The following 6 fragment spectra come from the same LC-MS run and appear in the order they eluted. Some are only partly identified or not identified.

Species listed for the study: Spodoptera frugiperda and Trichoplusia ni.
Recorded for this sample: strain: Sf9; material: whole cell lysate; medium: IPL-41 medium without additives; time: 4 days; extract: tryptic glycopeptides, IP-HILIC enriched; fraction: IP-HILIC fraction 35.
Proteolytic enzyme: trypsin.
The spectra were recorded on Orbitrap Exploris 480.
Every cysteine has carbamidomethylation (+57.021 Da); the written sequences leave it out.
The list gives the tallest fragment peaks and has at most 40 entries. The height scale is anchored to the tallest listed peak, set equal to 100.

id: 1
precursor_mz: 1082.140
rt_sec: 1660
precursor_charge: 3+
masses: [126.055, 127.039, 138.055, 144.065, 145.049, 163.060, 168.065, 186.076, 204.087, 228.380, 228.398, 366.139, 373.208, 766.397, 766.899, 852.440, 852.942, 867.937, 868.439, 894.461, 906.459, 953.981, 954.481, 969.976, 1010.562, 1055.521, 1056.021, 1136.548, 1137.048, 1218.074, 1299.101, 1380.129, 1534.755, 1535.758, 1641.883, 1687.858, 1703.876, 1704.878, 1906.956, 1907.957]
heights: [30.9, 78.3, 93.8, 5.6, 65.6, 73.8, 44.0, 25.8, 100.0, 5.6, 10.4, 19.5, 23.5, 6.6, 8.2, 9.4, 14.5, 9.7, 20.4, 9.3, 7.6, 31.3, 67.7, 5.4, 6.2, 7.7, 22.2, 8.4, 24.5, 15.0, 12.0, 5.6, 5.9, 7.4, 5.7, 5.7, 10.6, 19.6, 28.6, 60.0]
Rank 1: ATPFN(+1540.53)YTTGKLHPEK [90%]
Calculated monoisotopic mass: 3243.3964 Da | Bonds covered: 3 of 14
Peak identities: oxonium HexNAc fragment (138.06) | oxonium HexNAc fragment (144.07) | oxonium HexNAc-2H2O (168.07) | oxonium HexNAc-H2O (186.08) | oxonium HexNAc (204.09) | oxonium HexHexNAc (366.14) | y3 (373.21) | y13^2+ (766.40) | y13^2+ M+1 (766.90) | Y0^2+ (852.44) | Y0^2+ M+1 (852.94) | Y1^2+ (953.98) | Y1^2+ M+1 (954.48) | y9 (1010.56) | Y2^2+ (1055.52) | Y3^2+ (1136.55) | Y0 (1703.88) | Y0 M+1 (1704.88) | Y1 (1906.96) | Y1 M+1 (1907.96)

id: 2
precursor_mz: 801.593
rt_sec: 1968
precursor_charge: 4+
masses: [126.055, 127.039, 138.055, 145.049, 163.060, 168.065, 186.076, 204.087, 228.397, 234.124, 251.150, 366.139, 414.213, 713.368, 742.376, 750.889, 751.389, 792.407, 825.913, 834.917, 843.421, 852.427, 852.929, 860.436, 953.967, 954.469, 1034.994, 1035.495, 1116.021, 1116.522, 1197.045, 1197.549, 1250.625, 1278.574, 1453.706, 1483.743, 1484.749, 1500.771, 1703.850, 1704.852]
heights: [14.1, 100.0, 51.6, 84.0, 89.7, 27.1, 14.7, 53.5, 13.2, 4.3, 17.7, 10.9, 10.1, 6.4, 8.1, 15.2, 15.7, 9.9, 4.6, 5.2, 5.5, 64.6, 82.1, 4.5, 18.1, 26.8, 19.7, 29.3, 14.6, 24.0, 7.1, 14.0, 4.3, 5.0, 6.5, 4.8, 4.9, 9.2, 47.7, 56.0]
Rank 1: LHYLN(+1702.58)FSHNSIR [90%]
Calculated monoisotopic mass: 3202.3447 Da | Bonds covered: 4 of 11
Peak identities: oxonium HexNAc fragment (138.06) | oxonium HexNAc-2H2O (168.07) | oxonium HexNAc-H2O (186.08) | oxonium HexNAc (204.09) | b2 (251.15) | oxonium HexHexNAc (366.14) | b3 (414.21) | y6 (713.37) | Y0^2+ (750.89) | Y0^2+ M+1 (751.39) | Y1^2+ (852.43) | Y1^2+ M+1 (852.93) | y7 (860.44) | Y2^2+ (953.97) | Y2^2+ M+1 (954.47) | Y3^2+ (1034.99) | Y3^2+ M+1 (1035.50) | Y4^2+ (1116.02) | Y4^2+ M+1 (1116.52) | Y5^2+ (1197.05) | Y5^2+ M+1 (1197.55) | y10 (1250.63) | Y0 (1500.77) | Y1 (1703.85) | Y1 M+1 (1704.85)

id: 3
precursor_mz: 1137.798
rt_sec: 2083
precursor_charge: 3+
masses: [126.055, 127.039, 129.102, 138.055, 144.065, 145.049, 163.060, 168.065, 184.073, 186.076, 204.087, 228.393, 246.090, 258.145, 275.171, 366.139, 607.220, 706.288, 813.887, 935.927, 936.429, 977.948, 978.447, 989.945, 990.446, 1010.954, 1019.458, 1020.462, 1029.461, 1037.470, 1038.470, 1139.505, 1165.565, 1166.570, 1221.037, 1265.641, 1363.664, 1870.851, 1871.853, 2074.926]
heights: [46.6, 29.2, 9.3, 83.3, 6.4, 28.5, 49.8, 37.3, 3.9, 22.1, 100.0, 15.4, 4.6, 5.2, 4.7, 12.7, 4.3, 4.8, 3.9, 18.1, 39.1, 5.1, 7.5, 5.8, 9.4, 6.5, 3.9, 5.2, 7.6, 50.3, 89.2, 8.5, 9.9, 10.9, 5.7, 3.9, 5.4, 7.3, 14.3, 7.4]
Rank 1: no confident match

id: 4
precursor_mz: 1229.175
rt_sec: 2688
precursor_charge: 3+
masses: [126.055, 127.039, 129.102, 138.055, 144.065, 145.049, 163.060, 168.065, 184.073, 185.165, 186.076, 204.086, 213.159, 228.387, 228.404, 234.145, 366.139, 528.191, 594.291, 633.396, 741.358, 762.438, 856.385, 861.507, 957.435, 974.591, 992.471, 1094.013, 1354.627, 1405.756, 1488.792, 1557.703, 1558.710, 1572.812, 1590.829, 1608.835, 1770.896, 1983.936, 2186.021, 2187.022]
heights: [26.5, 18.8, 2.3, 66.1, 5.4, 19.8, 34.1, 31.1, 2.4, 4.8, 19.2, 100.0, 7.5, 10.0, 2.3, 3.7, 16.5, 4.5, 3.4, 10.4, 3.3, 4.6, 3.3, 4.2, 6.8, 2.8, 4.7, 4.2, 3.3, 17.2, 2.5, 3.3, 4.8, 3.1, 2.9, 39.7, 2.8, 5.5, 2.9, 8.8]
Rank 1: unassigned

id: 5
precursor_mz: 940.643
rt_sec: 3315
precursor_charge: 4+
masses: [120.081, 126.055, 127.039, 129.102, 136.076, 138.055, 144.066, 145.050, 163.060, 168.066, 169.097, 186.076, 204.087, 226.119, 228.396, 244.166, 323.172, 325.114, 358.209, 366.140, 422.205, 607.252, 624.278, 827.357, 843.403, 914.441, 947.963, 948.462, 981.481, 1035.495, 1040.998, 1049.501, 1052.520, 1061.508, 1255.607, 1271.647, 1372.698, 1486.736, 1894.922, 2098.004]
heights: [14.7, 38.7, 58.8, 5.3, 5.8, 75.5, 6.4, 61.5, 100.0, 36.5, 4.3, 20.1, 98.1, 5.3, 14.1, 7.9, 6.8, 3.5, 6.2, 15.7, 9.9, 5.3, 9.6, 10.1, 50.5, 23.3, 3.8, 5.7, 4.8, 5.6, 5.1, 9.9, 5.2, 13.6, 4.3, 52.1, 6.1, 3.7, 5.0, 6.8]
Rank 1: FFN(+1864.63)NTPLFAPCVENPK [90%]
Calculated monoisotopic mass: 3758.5425 Da | Bonds covered: 8 of 15
Peak identities: imm(F) (120.08) | y1-H2O (129.10) | oxonium HexNAc fragment (138.06) | oxonium HexNAc fragment (144.07) | oxonium HexNAc-2H2O (168.07) | int(AP) (169.10) | oxonium HexNAc-H2O (186.08) | oxonium HexNAc (204.09) | y2 (244.17) | y3 (358.21) | oxonium HexHexNAc (366.14) | y7^2+ (422.21) | b5-NH3 (607.25) | b5 (624.28) | y7 (843.40) | y8 (914.44) | Y0^2+ (947.96) | Y0^2+ M+1 (948.46) | b8 (981.48) | b9-NH3 (1035.50) | Y1^2+ (1049.50) | b9 (1052.52) | y9 (1061.51) | y11 (1271.65) | y12 (1372.70) | y13 (1486.74) | Y0 (1894.92) | Y1 (2098.00)

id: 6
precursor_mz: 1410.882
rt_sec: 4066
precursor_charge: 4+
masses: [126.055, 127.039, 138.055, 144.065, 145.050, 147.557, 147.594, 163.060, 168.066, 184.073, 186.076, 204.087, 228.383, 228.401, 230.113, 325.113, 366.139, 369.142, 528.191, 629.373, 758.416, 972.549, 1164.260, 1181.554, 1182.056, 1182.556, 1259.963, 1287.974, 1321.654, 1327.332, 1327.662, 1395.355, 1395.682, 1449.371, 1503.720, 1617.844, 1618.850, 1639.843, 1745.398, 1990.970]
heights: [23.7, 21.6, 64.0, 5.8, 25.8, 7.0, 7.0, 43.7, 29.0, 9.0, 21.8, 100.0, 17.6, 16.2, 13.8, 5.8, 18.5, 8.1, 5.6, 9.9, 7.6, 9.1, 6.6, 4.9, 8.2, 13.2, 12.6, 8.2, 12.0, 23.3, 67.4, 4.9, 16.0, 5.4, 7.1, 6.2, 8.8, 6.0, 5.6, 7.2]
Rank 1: no confident match